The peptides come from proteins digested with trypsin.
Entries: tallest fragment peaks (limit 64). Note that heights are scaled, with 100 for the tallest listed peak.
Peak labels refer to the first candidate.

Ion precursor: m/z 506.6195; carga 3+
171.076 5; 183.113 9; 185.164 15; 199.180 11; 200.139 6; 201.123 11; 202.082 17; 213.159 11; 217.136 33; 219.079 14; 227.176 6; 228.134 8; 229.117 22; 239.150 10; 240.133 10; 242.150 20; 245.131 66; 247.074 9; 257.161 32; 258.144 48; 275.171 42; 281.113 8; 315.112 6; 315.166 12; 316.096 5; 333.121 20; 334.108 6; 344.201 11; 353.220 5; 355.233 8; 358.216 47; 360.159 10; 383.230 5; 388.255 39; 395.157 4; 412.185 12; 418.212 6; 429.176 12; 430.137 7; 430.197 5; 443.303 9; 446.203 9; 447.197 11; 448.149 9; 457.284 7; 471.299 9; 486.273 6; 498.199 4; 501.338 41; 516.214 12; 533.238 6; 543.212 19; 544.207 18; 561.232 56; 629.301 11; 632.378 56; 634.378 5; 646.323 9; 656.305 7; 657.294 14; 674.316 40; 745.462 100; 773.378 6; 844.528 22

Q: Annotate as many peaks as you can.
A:
internal IV-CO: 185.16
internal LI-CO: 199.18
internal NI-CO: 200.14
a2: 201.12
internal SN: 202.08
internal IV: 213.16
internal LM-CO: 217.14
internal MS: 219.08
internal LI: 227.18
internal NI: 228.13
b2: 229.12
internal IQ: 242.15
internal LM: 245.13
internal DM: 247.07
y2-H2O: 257.16
y2-NH3: 258.14
y2: 275.17
internal MSN-H2O: 315.11
internal SNI: 315.17
internal DMS-H2O: 316.10
internal MSN: 333.12
internal DMS: 334.11
internal VLM: 344.20
internal LIQ: 355.23
internal LML: 358.22
b3: 360.16
y3: 388.26
b4-H2O: 429.18
internal MSNI: 446.20
internal DMSN: 448.15
internal IVLM: 457.28
internal LMLI: 471.30
internal MLIQ: 486.27
y4: 501.34
a5: 533.24
b5-NH3: 544.21
b5: 561.23
y5: 632.38
a6: 646.32
b6-H2O: 656.31
b6-NH3: 657.29
b6: 674.32
y6: 745.46
b7: 773.38
y7: 844.53

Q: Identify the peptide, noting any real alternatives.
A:
- LDMSNIVLMLIQK (0.99)

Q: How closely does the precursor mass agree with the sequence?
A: The error is +0.6 ppm, given a calculated m/z of 506.6192.